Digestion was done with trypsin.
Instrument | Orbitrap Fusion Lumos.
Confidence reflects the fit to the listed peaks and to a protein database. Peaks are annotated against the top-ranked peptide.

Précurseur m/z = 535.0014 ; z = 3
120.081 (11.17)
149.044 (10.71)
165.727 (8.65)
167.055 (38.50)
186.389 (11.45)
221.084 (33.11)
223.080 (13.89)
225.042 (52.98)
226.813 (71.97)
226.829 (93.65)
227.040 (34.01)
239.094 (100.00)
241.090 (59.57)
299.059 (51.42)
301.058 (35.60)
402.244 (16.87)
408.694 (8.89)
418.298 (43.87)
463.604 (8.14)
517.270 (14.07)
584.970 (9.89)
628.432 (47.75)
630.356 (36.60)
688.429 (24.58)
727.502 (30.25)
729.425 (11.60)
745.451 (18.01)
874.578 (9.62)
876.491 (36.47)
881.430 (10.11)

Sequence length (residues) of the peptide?
Peptide length = 11 residues.

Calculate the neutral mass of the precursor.
It is 1601.982 Da, since (m/z − 1.00728) × 3 gives that value.

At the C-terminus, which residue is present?
Arginine (R).

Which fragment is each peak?
- 402.244: y3
- 517.270: y4
- 630.356: y5
- 729.425: y6
- 876.491: y7
- 418.298: b1
- 628.432: b3
- 727.502: b4
- 874.578: b5
- 120.081: imm. F

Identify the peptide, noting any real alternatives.
(+304.21)-LPLVFVLDNIR (very high, 99%)

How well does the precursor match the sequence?
Error -0.4 ppm vs. calculated m/z 535.0016.

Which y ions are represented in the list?
y3, y4, y5, y6 and y7.

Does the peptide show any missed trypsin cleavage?
Missed cleavages: none.

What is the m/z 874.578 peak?
m/z 874.578 = b5; the first 5 residues (LPLVF), charge 1+.